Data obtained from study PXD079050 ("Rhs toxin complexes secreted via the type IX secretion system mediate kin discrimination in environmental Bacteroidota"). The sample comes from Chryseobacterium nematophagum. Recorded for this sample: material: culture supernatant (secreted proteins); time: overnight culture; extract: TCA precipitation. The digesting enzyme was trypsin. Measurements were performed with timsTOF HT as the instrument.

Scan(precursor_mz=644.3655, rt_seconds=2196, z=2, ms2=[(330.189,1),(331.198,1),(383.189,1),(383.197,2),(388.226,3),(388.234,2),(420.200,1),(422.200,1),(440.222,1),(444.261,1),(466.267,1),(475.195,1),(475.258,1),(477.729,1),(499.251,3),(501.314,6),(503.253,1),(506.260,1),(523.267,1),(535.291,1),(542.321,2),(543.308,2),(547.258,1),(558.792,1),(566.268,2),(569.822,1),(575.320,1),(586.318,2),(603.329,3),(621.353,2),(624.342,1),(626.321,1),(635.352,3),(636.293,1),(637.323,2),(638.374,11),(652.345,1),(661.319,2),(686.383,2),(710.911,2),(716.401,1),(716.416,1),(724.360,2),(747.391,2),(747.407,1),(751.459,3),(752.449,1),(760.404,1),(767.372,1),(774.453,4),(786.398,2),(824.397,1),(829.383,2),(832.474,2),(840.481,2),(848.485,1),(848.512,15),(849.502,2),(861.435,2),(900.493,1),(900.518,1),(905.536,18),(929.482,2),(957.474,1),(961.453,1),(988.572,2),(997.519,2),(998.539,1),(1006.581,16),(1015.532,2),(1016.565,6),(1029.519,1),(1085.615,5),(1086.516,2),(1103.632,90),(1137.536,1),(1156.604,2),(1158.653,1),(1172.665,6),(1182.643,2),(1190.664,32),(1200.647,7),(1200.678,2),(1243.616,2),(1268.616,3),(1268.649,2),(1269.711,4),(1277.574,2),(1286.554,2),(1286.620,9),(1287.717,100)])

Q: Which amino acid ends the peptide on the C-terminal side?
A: R (arginine).

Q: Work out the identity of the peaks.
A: 388.226 [y4]; 501.314 [y5 +L]; 638.374 [y6 +H]; 751.459 [y7 +L]; 848.512 [y8 +P]; 905.536 [y9 +G]; 1006.581 [y10 +T]; 1103.632 [y11 +P]; 1190.664 [y12 +S]; 383.189 [b4]; 900.493 [b9]; 621.353 [y6-NH3]; 988.572 [y10-H2O]; 1085.615 [y11-H2O]; 543.308 [y11-H2O++]; 1172.665 [y12-H2O]; 422.200 [b5-H2O]; 635.352 [parent-H2O++]; 1287.717 [parent]; 466.267 [int. PTGPL]; 603.329 [int. PTGPLH]

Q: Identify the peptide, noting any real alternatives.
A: PSPTGPLHLGGVR
Conf.: high, 99%